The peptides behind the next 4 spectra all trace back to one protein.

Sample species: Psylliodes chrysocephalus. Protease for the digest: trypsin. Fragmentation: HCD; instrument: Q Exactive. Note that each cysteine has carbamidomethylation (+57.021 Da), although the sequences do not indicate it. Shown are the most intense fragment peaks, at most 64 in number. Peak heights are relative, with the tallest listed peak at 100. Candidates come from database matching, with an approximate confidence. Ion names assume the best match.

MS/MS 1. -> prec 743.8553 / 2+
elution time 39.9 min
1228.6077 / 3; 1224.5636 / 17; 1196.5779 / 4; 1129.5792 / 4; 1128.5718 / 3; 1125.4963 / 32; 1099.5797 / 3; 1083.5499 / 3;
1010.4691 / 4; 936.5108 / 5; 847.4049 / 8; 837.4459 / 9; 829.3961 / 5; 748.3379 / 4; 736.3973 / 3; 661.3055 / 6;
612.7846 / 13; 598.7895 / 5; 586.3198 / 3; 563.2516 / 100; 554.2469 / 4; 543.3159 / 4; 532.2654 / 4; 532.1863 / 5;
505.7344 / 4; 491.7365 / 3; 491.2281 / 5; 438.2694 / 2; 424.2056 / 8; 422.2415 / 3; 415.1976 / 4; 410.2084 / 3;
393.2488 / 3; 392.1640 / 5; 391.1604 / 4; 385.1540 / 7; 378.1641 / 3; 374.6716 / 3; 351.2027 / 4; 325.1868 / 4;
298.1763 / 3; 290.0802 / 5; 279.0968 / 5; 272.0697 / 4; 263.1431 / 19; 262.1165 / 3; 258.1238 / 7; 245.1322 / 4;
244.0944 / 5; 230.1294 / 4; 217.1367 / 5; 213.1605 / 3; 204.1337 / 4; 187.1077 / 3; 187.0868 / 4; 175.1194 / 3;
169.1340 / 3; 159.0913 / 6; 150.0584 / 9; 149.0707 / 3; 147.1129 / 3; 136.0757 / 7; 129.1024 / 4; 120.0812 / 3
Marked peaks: 150.0584 = y1; 263.1431 = y2; 532.2654 = b5; 661.3055 = b6; 748.3379 = b7; 374.6716 = b7²⁺; 847.4049 = b8; 424.2056 = b8²⁺; 1010.4691 = b9; 505.7344 = b9²⁺; 1125.4963 = b10; 563.2516 = b10²⁺; 1224.5636 = b11; 612.7846 = b11²⁺; 245.1322 = y2-H2O; 829.3961 = b8-H2O; 415.1976 = b8-H2O²⁺; 554.2469 = b10-H2O²⁺; 187.1077 = internal SV; 213.1605 = internal VL; 279.0968 = internal YD; 378.1641 = internal VYD; 136.0757 = imm Y
Proposed peptides:
1. SGHLHESVYDVLM (secure)

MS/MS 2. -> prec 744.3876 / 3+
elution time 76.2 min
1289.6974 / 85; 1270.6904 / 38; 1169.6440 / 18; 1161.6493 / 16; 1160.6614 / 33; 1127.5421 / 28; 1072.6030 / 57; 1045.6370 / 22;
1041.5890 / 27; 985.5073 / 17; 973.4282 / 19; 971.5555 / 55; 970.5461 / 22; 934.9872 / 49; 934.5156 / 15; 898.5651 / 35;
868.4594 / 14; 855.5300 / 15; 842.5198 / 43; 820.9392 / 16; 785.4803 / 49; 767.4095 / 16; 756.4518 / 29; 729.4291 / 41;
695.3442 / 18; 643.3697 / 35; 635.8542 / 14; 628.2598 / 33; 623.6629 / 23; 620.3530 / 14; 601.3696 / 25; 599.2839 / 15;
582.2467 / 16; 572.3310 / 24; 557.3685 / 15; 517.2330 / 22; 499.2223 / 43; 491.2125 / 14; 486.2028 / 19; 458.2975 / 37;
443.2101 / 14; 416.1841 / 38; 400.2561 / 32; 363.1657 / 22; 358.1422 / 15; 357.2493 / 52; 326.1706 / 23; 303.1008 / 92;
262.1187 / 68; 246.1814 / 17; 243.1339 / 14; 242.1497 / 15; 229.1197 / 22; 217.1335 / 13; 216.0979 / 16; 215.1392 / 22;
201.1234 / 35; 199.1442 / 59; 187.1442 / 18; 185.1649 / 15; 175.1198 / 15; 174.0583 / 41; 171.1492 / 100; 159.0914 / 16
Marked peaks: 175.1198 = y1; 572.3310 = y4; 643.3697 = y5; 756.4518 = y6; 855.5300 = y7; 970.5461 = y8; 1041.5890 = y9; 1169.6440 = y10; 1270.6904 = y11; 635.8542 = y11²⁺; 820.9392 = y14²⁺; 934.9872 = y16²⁺; 623.6629 = y16³⁺; 985.5073 = y17²⁺; 262.1187 = b2; 363.1657 = b3; 358.1422 = internal PME; 486.2028 = internal PMEQ; 599.2839 = internal PMEQI
Proposed peptides:
1. FNTPMEQITQADVLAHLFR (probable)

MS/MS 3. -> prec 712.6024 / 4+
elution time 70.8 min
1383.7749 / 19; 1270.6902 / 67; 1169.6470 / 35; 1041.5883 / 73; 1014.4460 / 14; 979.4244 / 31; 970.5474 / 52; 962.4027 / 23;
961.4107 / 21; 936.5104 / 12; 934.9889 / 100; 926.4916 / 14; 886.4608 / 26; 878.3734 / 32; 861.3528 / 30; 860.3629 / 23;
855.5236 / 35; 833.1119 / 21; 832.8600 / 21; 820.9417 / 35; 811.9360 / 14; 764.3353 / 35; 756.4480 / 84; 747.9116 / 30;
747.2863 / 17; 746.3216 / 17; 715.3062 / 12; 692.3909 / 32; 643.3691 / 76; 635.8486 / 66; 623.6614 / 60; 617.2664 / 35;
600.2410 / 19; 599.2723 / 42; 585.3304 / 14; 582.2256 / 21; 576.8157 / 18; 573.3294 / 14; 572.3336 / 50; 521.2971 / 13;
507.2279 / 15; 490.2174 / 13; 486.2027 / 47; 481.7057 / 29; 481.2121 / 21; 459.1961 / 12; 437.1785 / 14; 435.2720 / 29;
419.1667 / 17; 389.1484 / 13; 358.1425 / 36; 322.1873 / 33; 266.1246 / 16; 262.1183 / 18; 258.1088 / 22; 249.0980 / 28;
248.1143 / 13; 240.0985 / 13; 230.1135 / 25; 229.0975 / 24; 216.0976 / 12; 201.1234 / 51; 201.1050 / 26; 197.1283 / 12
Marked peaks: 322.1873 = y2; 435.2720 = y3; 572.3336 = y4; 643.3691 = y5; 756.4480 = y6; 855.5236 = y7; 970.5474 = y8; 1041.5883 = y9; 521.2971 = y9²⁺; 1169.6470 = y10; 585.3304 = y10²⁺; 1270.6902 = y11; 635.8486 = y11²⁺; 1383.7749 = y12; 692.3909 = y12²⁺; 820.9417 = y14²⁺; 886.4608 = y15²⁺; 934.9889 = y16²⁺; 623.6614 = y16³⁺; 266.1246 = b2; 617.2664 = b5; 764.3353 = b6; 878.3734 = b7; 979.4244 = b8; 490.2174 = b8²⁺; 576.8157 = y10-NH3²⁺; 747.9116 = y13-NH3²⁺; 811.9360 = y14-H2O²⁺; 248.1143 = b2-H2O; 249.0980 = b2-NH3; 437.1785 = b4-NH3; 600.2410 = b5-NH3; 746.3216 = b6-H2O; 860.3629 = b7-H2O; 861.3528 = b7-NH3; 961.4107 = b8-H2O; 962.4027 = b8-NH3; 481.2121 = b8-H2O²⁺; 481.7057 = b8-NH3²⁺; 216.0976 = internal NT; 230.1135 = internal TQ; 240.0985 = internal EQ-H2O; 258.1088 = internal EQ; 262.1183 = internal FN; 358.1425 = internal PME; 389.1484 = internal MEQ; 486.2027 = internal PMEQ
Proposed peptides:
1. QHSTYFNTPMEQITQADVLAHLFR (secure)

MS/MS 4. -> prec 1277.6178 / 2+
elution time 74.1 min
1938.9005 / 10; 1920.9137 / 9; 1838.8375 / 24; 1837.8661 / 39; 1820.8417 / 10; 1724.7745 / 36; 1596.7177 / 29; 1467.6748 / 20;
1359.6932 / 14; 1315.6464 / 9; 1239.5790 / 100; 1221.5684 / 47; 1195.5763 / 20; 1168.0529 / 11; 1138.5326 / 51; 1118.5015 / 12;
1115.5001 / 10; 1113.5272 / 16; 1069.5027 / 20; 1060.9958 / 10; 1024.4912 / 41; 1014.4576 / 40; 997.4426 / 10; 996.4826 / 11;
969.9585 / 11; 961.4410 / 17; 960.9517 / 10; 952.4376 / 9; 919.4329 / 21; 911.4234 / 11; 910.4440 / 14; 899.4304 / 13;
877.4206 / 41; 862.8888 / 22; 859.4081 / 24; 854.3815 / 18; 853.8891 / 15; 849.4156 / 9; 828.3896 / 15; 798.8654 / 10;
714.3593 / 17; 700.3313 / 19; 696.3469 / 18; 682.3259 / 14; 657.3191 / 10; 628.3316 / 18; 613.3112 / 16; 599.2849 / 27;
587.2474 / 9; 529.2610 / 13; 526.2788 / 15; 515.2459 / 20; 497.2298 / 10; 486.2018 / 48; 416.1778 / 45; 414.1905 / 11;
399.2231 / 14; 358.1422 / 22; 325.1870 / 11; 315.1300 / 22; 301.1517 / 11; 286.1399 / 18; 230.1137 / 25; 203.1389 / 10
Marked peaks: 203.1389 = y2; 1315.6464 = y12; 526.2788 = b4; 613.3112 = b5; 714.3593 = b6; 877.4206 = b7; 1024.4912 = b8; 1138.5326 = b9; 1239.5790 = b10; 1467.6748 = b12; 1596.7177 = b13; 798.8654 = b13²⁺; 1724.7745 = b14; 862.8888 = b14²⁺; 1837.8661 = b15; 919.4329 = b15²⁺; 1938.9005 = b16; 969.9585 = b16²⁺; 1069.5027 = b18²⁺; 399.2231 = y4-H2O; 696.3469 = b6-H2O; 859.4081 = b7-H2O; 1221.5684 = b10-H2O; 853.8891 = b14-H2O²⁺; 854.3815 = b14-NH3²⁺; 1820.8417 = b15-NH3; 1920.9137 = b16-H2O; 960.9517 = b16-H2O²⁺; 961.4410 = b16-NH3²⁺; 1060.9958 = b18-NH3²⁺; 1118.5015 = b19-NH3²⁺; 230.1137 = internal TQ; 286.1399 = internal ADV; 301.1517 = internal TQA; 315.1300 = internal QAD; 358.1422 = internal PME; 416.1778 = internal TQAD; 486.2018 = internal PMEQ; 599.2849 = internal PMEQI; 700.3313 = internal PMEQIT
Proposed peptides:
1. LFQHSTYFNTPMEQITQADVLA (secure)

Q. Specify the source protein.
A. Uncharacterized protein (PSYICH_LOCUS1754, A0A9P0CJC7).

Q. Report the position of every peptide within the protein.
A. LFQHSTYFNTPMEQITQADVLA (89-110), QHSTYFNTPMEQITQADVLAHLFR (91-114), FNTPMEQITQADVLAHLFR (96-114), SGHLHESVYDVLM (138-150).

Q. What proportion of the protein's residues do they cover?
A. 39 of 466 residues (8%).